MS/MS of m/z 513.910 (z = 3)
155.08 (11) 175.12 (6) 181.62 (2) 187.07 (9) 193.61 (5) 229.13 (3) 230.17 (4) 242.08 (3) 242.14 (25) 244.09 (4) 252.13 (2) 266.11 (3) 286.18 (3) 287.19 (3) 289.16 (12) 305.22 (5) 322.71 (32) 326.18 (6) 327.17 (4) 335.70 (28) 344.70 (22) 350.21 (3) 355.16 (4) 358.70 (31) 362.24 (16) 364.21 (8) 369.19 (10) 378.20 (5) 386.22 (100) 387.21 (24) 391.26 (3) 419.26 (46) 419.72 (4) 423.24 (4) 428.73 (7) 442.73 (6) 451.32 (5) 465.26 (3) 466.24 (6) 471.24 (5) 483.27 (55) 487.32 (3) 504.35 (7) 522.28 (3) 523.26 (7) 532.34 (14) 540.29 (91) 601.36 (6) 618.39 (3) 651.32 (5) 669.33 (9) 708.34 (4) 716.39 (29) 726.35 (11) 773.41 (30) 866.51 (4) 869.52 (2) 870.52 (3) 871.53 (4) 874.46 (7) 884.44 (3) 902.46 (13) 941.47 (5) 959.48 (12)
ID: [+304.2071]-GGLS[+79.9663]DGEGPPGGR
Match confidence: 99%
Other possibilities: -
Mods: a TMTpro tag on the N-terminus and phosphorylation on S4 | Elemental formula: C54[13C]7H100N17[15N]2O25P | Calculated mass: 1538.7051 Da | Bond coverage: 10 of 12 | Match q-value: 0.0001 | Organism: Mus musculus
Labelled peaks: 386.22 (y4), 540.29 (y6), 483.27 (y5), 419.26 (b2), 773.41 (b6-98), 716.39 (b5-98), 242.14 (y5(2+)), 362.24 (b1), 532.34 (b3), 902.46 (b7-98), 959.48 (b8-98), 289.16 (y3), 155.08 (GP internal), 726.35 (y8), 369.19 (y4-17), 187.07 (GE internal), 669.33 (y7), 523.26 (y6-17), 504.35 (a3), 175.12 (y1), 466.24 (y5-17), 601.36 (b4-98), 193.61 (y4(2+)), 305.22 (whole tag), 651.32 (y7-18), 244.09 (GEG internal), 708.34 (y8-18), 391.26 (a2), 252.13 (GPP internal)

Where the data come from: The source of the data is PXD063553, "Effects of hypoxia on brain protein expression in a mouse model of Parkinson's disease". The sample was taken from Mus musculus. The peptides come from proteins digested with trypsin. Fragmentation | HCD.